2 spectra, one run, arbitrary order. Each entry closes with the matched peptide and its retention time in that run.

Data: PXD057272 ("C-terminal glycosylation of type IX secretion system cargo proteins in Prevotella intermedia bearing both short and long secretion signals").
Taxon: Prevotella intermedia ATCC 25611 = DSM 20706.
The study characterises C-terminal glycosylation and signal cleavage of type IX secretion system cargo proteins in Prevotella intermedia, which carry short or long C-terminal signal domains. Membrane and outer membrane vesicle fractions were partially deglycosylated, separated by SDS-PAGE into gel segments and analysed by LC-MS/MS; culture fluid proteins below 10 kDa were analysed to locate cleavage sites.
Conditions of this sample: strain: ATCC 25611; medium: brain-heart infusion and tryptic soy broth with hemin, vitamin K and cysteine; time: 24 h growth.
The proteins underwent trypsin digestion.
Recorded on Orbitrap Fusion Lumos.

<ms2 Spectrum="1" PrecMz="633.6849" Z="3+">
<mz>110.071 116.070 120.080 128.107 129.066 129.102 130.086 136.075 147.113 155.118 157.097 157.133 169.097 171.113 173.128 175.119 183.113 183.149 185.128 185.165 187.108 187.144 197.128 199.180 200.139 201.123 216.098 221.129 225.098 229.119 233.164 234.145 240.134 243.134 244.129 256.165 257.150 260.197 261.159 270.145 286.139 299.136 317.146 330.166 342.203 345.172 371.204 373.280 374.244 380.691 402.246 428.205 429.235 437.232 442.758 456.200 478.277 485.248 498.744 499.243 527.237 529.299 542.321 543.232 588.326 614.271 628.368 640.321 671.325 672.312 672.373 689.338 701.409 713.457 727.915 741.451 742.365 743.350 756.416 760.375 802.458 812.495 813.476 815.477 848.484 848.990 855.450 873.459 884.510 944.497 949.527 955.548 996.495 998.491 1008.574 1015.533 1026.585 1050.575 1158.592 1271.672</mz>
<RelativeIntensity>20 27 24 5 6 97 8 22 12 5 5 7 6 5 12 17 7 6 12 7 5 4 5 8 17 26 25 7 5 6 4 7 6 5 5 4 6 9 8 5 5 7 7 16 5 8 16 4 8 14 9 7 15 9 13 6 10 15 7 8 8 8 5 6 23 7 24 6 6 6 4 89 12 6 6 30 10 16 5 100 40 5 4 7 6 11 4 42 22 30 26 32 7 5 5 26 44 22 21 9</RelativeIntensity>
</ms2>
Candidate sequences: {"AKSLEVIE[Methyl]AALAGFNHSK": "highly likely, 90%"}
Explained peaks: 110.071 = H immonium, 120.080 = F immonium, 129.066 = internal-AG, 129.102 = y1-H2O, 130.086 = y1-NH3, 147.113 = y1, 157.133 = internal-AL-CO, 173.128 = internal-SL-CO, 183.113 = b2-NH3, 185.128 = internal-AL, 200.139 = b2, 201.123 = internal-SL, 225.098 = internal-HS, 229.119 = internal-EV, 234.145 = y2, 243.134 = internal-LE, 256.165 = internal-AAL, 257.150 = internal-IE[Methyl], 270.145 = b3-NH3, 286.139 = internal-E[Methyl]AA, 330.166 = internal-SLE, 342.203 = internal-LEV, 345.172 = y6++, 371.204 = y3, 380.691 = y7++, 429.235 = internal-SLEV, 437.232 = y8++, 442.758 = b8++, 456.200 = internal-GFNH, 478.277 = b9++, 485.248 = y4, 529.299 = b5, 628.368 = b6, 671.325 = y6-H2O, 672.312 = y6-NH3, 689.338 = y6, 713.457 = a7, 741.451 = b7, 742.365 = y7-H2O, 743.350 = y7-NH3, 756.416 = b15-NH3++, 760.375 = y7, 855.450 = y8-H2O, 873.459 = y8, 884.510 = b8, 944.497 = y9, 955.548 = b9, 1008.574 = b10-H2O, 1015.533 = y10, 1026.585 = b10, 1158.592 = y11, 1271.672 = y12
Recorded at 45.9 min

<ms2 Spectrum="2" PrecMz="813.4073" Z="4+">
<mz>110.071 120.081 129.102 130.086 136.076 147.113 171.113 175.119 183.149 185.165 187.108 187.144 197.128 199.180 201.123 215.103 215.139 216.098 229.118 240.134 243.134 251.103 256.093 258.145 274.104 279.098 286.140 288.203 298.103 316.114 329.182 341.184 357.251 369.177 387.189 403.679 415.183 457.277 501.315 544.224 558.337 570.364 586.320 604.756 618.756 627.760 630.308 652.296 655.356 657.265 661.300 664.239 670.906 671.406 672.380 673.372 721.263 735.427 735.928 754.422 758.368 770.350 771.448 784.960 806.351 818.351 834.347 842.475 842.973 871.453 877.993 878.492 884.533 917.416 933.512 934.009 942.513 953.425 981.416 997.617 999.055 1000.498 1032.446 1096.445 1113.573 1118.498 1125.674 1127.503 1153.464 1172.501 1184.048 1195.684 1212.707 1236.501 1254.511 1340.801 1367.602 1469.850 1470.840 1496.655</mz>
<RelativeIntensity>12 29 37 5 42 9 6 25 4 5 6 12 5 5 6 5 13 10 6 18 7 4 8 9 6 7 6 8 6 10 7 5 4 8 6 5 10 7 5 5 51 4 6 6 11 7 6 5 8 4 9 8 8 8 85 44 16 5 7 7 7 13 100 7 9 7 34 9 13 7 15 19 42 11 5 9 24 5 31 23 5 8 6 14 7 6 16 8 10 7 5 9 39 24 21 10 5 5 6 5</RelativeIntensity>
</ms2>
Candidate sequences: {"YDTM[Oxidation]HGIFN[Deamidated]GTIEADVEKSQLIVNGNVIR": "highly likely, 90%", "YDTMH[Oxidation]GIFN[Deamidated]GTIEADVEKSQLIVNGNVIR": "less likely, 5%"}
Explained peaks for the first candidate: 110.071 = H immonium, 120.081 = F immonium, 136.076 = Y immonium, 171.113 = internal-GI, 175.119 = y1, 187.108 = internal-DV-CO, 187.144 = internal-TI-CO, 197.128 = internal-TI-H2O, 201.123 = internal-VE-CO, 215.103 = internal-DV, 215.139 = internal-TI, 216.098 = internal-SQ, 229.118 = internal-VE, 240.134 = internal-EK-H2O, 243.134 = internal-IE, 251.103 = a2, 256.093 = internal-N[Deamidated]GT-H2O, 258.145 = internal-EK, 274.104 = internal-N[Deamidated]GT, 279.098 = b2, 286.140 = internal-ADV, 288.203 = y2, 298.103 = internal-EAD-H2O, 316.114 = internal-EAD, 329.182 = internal-SQL, 387.189 = internal-N[Deamidated]GTI, 415.183 = internal-EADV, 457.277 = internal-KSQL, 501.315 = y4, 558.337 = y5, 618.756 = b11-H2O++, 627.760 = b11++, 655.356 = y6-NH3, 657.265 = b6-CH4SO, 664.239 = b5, 670.906 = y12++, 671.406 = y12++ M+1, 672.380 = y6, 721.263 = b6, 735.427 = y13++, 735.928 = y13++ M+1, 754.422 = y7-NH3, 770.350 = b7-CH4SO, 771.448 = y7, 784.960 = y14++, 806.351 = a7, 834.347 = b7, 842.475 = y15++, 842.973 = y15++ M+1, 877.993 = y16++, 878.492 = y16++ M+1, 884.533 = y8, 917.416 = b8-CH4SO, 933.512 = y17-H2O++, 934.009 = y17-NH3++, 942.513 = y17++, 953.425 = a8, 981.416 = b8, 997.617 = y9, 999.055 = y18++, 1032.446 = b9-CH4SO, 1096.445 = b9, 1118.498 = b20-H2O++, 1125.674 = y10, 1127.503 = b20++, 1153.464 = b10, 1184.048 = b21++, 1195.684 = y11-NH3, 1212.707 = y11, 1236.501 = b11-H2O, 1254.511 = b11, 1340.801 = y12, 1367.602 = b12, 1469.850 = y13, 1470.840 = y13 M+1
Recorded at 48.9 min